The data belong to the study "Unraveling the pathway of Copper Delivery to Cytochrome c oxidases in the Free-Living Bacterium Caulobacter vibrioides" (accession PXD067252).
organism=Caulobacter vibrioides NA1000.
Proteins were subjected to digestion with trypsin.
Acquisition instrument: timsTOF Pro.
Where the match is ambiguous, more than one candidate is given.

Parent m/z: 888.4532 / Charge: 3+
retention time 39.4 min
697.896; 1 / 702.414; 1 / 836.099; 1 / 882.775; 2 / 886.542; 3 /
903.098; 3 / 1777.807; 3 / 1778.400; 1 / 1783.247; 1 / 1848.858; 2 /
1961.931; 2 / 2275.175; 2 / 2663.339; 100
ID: ASTESSNHSQQIHADALALETAILR (tentative, 60%)
Annotation: 702.414 [y(6)], 882.775 [prec-NH3^3+], 886.542 [y(8)], 1777.807 [b(17)], 1848.858 [b(18)], 1961.931 [b(19)], 2275.175 [y(21)], 2663.339 [prec]